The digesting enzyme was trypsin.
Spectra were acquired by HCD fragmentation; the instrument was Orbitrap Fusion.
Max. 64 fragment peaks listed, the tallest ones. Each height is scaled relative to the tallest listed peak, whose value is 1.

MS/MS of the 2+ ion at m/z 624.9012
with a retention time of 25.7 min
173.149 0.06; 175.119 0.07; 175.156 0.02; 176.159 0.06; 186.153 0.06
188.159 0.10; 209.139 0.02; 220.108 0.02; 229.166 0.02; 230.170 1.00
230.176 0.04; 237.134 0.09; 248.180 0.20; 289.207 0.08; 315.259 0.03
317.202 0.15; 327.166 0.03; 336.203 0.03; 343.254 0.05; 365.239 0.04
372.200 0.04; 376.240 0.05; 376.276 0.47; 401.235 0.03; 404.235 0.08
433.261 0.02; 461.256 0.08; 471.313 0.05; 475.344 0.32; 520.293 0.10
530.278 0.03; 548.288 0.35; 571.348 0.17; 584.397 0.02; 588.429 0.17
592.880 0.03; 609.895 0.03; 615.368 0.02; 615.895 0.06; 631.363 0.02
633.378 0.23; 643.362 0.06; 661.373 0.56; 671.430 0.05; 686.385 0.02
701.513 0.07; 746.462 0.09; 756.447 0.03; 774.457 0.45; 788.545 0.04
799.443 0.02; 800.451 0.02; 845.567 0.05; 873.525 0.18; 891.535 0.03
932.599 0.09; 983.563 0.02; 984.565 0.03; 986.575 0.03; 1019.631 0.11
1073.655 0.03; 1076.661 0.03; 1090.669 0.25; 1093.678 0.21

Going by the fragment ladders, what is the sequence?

Precursor m/z = 624.9012, charge = 2+, neutral mass = 1247.788 Da.

y series from the C-terminal end, starting value H2O + H+ (19.018):
y1 376.276: +357.258 = K(+229.16)
y2 475.344: +99.068 = V
y3 588.429: +113.085 = L/I
y4 701.513: +113.084 = L/I
y5 788.545: +87.032 = S
y6 845.567: +57.022 = G
y7 932.599: +87.032 = S
Spacing between the final y ion and MH+: 316.20 = S with the terminal +229.16

From a start of one proton (1.007), the b ions read from the N-terminal end:
b1 317.202: +316.195 = S with the terminal +229.16
b2 404.235: +87.033 = S
b3 461.256: +57.021 = G
b4 548.288: +87.032 = S
b5 661.373: +113.085 = L/I
b6 774.457: +113.084 = L/I
b7 873.525: +99.068 = V
Mass difference, last b ion to MH+ minus H2O: 357.26 = K(+229.16)

Answer: the peptide is [TMT6plex]-SSGSLIVK[TMT6plex], with calculated mass 1247.785 Da. Note that the steps do not separate L from I.

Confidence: 99%
Peaks accounted for: 230.170 [whole tag], 289.207 [a1], 317.202 [b1], 376.240 [a2], 376.276 [y1], 404.235 [b2], 433.261 [a3], 461.256 [b3], 475.344 [y2], 520.293 [a4], 530.278 [b4-H2O], 548.288 [b4], 588.429 [y3], 615.895 [prec-H2O^2+], 633.378 [a5], 643.362 [b5-H2O], 661.373 [b5], 701.513 [y4], 746.462 [a6], 756.447 [b6-H2O], 774.457 [b6], 788.545 [y5], 845.567 [y6], 873.525 [b7], 932.599 [y7]